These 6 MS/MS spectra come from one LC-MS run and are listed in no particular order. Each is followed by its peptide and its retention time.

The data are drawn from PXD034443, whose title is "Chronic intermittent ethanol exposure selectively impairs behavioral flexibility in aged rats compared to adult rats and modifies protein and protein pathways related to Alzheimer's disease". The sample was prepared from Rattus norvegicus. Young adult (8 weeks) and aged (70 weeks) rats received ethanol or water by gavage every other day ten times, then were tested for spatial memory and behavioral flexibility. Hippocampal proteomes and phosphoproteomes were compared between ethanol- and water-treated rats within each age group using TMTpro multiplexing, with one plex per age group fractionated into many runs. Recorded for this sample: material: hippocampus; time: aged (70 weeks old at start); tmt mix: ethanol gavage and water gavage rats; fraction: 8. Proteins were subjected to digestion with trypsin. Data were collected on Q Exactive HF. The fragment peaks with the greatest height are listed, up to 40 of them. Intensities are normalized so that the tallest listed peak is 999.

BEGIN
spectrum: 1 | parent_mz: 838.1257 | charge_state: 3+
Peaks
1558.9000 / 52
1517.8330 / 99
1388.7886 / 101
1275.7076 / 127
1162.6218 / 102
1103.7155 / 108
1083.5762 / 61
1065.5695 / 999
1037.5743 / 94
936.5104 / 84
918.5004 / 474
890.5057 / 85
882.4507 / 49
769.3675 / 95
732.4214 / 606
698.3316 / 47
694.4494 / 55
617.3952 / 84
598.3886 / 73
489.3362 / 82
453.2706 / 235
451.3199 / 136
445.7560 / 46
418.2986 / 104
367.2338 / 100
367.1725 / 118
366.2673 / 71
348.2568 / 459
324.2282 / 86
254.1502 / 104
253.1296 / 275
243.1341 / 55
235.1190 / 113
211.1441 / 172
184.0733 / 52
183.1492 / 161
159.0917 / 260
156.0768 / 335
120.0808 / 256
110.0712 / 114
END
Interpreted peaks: 156.08 y1 +H | 253.13 y2 +P | 367.17 y3 +N | 698.33 y6 +M[Oxidation]AL | 769.37 y7 +A | 882.45 y8 +L | 418.30 b1 +[TMTpro]-L | 489.34 b2 +A | 617.40 b3 +Q | 732.42 b4 +D | 918.50 b5 +W | 1065.57 b6 +F | 1162.62 b7 +P | 1275.71 b8 +L | 1388.79 b9 +L | 1517.83 b10 +E | 235.12 y2-H2O | 890.51 a5 | 1037.57 a6 | 183.15 int PL-CO | 211.14 int PL | 243.13 int LE | 324.23 int PLL | 453.27 int PLLE | 110.07 imm. H | 120.08 imm. F | 159.09 imm. W
Plausible peptides:
1. [TMTpro]-LAQDWFPLLELLAM[Oxidation]ALNPH	99%
Elution time: 109.4 minutes

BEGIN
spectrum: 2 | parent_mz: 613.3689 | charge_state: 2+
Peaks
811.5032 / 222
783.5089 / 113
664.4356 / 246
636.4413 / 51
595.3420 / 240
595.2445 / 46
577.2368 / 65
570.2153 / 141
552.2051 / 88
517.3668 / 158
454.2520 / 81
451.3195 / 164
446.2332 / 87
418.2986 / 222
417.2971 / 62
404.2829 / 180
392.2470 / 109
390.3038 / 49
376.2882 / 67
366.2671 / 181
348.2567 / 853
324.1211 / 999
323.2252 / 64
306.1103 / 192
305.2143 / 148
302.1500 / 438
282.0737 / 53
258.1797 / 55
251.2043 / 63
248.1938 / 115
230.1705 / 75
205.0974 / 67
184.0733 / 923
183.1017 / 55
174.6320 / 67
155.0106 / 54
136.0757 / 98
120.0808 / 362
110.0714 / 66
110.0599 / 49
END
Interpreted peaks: 205.10 y1 +W | 302.15 y2 +P | 404.28 b1 +[TMTpro]-V | 517.37 b2 +I | 664.44 b3 +F | 811.50 b4 +F | 376.29 a1 | 636.44 a3 | 783.51 a4 | 120.08 imm. F | 305.21 tag ion
Plausible peptides:
1. [TMTpro]-VIFFLPW	98%
Elution time: 108.7 minutes

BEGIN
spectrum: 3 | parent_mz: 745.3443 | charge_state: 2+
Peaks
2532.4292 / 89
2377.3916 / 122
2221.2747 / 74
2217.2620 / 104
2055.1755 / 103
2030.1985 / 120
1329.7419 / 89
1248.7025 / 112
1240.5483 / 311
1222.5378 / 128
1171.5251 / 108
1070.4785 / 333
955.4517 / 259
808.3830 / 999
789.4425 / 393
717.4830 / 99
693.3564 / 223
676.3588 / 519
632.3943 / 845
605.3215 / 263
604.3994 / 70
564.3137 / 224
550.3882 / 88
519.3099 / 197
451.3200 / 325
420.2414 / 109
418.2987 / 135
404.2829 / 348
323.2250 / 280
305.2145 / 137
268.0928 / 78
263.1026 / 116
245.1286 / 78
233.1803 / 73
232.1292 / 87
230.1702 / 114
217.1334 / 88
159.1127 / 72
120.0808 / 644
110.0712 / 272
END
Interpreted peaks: 232.13 y2 +VN | 404.28 b1 +[TMTpro]-V | 564.31 b2 +C[Carbamidomethyl] | 693.36 b3 +E | 808.38 b4 +D | 955.45 b5 +F | 1070.48 b6 +D | 1171.53 b7 +T | 1240.55 b8-H2O | 263.10 int DF | 120.08 imm. F | 305.21 tag ion
Plausible peptides:
1. [TMTpro]-VC[Carbamidomethyl]EDFDTSVN	99%
Elution time: 64.4 minutes

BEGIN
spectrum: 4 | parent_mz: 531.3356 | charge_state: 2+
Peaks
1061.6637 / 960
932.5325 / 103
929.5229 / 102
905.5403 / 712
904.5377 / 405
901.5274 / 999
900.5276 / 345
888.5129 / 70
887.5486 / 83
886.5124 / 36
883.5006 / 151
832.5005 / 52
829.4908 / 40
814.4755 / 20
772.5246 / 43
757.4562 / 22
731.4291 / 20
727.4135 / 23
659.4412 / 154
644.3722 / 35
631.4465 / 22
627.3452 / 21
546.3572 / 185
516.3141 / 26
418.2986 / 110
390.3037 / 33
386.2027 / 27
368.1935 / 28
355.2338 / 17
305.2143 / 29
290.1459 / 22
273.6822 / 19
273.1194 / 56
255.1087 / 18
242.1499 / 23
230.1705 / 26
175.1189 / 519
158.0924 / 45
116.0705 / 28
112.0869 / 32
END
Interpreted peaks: 175.12 y1 +R | 290.15 y2 +D | 516.31 y4 +LL | 644.37 y6 +AG | 418.30 b1 +[TMTpro]-I | 546.36 b3 +AG | 659.44 b4 +L | 772.52 b5 +L | 887.55 b6 +D | 158.09 y1-NH3 | 273.12 y2-NH3 | 386.20 y3-NH3 | 627.35 y6-NH3 | 390.30 a1 | 631.45 a4 | 1061.66 precursor | 242.15 int AGL | 355.23 int AGLL | 112.09 imm. R-NH3 | 305.21 tag ion
Plausible peptides:
1. [TMTpro]-IAGLLDR	99%
Elution time: 61.3 minutes

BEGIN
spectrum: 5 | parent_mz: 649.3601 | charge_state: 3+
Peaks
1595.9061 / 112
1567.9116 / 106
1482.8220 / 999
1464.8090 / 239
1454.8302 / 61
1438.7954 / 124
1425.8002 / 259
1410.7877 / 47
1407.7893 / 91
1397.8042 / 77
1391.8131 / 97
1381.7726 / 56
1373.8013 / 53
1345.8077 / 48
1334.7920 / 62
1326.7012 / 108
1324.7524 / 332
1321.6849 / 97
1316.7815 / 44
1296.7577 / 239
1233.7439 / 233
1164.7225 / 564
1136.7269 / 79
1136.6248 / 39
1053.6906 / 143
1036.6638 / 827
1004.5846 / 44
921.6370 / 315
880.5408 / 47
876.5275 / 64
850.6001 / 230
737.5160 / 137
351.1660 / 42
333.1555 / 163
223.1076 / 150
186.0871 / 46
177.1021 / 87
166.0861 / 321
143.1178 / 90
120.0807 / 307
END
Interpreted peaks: 166.09 y1 +F | 223.11 y2 +G | 351.17 y3 +Q | 737.52 b1 +[TMTpro]-K[TMTpro] | 850.60 b2 +L | 921.64 b3 +A | 1036.66 b4 +D | 1164.72 b5 +Q | 1324.75 b6 +C[Carbamidomethyl] | 1425.80 b7 +T | 1482.82 b8 +G | 1595.91 b9 +L | 333.16 y3-H2O | 1407.79 b7-H2O | 1464.81 b8-H2O | 1136.73 a5 | 1296.76 a6 | 1397.80 a7 | 1454.83 a8 | 1567.91 a9 | 186.09 int QG | 120.08 imm. F
Plausible peptides:
1. [TMTpro]-K[TMTpro]LADQC[Carbamidomethyl]TGLQGF	99%
Elution time: 67.0 minutes

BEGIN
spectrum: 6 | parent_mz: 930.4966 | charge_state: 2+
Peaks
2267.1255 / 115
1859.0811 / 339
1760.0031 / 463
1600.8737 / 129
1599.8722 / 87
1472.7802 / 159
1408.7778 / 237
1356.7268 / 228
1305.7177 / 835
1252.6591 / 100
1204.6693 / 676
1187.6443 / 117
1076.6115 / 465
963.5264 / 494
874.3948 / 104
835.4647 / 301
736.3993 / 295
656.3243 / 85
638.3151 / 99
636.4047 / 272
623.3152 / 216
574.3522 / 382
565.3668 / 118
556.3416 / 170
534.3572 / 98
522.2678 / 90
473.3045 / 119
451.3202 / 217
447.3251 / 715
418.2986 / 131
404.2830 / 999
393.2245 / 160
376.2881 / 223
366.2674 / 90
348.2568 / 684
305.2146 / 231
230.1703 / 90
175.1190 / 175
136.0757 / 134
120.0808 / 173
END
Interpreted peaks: 175.12 y1 +R | 393.22 y3 +AF | 522.27 y4 +E | 623.32 y5 +T | 736.40 y6 +L | 835.46 y7 +V | 963.53 y8 +Q | 1076.61 y9 +L | 1204.67 y10 +Q | 1305.72 y11 +T | 404.28 b1 +[TMTpro]-V | 656.32 b3 +C[Trioxidation]T | 1187.64 y10-NH3 | 638.32 b3-H2O | 376.29 a1 | 120.08 imm. F | 305.21 tag ion
Plausible peptides:
1. [TMTpro]-VC[Trioxidation]TQLQVLTEAFR	90%
Elution time: 104.0 minutes